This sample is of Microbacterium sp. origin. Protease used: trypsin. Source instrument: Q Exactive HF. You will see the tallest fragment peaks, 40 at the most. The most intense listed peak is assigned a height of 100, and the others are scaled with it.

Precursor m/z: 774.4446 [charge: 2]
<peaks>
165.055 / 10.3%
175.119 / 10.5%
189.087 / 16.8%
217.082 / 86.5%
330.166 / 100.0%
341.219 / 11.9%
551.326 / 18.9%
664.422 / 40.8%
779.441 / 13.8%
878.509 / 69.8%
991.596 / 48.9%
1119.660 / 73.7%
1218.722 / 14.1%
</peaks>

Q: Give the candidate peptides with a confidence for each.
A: SELVQIVDLFTKR (0.99)

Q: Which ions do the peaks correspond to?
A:
y1: 175.119
a2: 189.087
b2: 217.082
b3: 330.166
int. LVQ: 341.219
y4: 551.326
y6: 779.441
y7: 878.509
y8: 991.596
y9: 1119.660
y10: 1218.722

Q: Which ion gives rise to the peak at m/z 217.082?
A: The peak at m/z 217.082 is assigned to b2, which represents the first 2 residues (SE), charge 1+.

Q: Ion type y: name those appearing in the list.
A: y1, y4, y6, y7, y8, y9 and y10.

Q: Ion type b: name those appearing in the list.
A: b2 and b3.